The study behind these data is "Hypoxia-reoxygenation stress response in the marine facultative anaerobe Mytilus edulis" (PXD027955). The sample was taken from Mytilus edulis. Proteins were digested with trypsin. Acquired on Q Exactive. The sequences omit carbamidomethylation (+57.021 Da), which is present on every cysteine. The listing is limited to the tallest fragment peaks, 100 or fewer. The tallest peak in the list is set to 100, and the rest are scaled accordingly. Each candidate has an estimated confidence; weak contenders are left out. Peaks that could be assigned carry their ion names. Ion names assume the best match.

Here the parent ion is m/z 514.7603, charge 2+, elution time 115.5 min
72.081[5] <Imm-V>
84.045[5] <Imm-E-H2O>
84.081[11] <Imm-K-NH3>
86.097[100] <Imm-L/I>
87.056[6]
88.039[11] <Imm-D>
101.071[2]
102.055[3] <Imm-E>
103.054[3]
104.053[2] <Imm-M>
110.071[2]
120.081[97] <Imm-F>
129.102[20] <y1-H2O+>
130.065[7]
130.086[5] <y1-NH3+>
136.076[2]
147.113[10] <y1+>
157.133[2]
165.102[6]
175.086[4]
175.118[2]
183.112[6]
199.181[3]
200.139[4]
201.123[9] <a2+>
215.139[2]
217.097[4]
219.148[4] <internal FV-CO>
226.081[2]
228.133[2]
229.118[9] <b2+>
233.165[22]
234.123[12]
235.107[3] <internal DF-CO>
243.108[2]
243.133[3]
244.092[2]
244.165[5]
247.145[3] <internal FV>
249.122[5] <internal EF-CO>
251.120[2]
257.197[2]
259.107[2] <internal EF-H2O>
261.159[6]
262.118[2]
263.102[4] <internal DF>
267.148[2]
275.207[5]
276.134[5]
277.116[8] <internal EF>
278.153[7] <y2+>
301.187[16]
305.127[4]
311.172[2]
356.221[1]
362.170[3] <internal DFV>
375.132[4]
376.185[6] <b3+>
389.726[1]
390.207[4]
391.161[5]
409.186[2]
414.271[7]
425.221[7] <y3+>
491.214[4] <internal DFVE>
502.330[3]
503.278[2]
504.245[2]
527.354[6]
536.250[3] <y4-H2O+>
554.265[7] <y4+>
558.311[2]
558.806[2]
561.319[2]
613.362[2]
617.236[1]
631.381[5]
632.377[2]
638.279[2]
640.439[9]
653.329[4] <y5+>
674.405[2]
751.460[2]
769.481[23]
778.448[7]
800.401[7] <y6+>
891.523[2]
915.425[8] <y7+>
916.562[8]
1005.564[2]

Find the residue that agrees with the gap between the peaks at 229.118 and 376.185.
The interval measures 147.067 and matches phenylalanine (F), residue mass 147.068.

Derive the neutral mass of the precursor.
By the relation M = (m/z − 1.00728) × 2, M is 1027.506 Da.

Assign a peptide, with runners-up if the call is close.
IDFVEFMK, probability 0.99

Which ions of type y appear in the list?
y1, y2, y3, y4, y5, y6 and y7.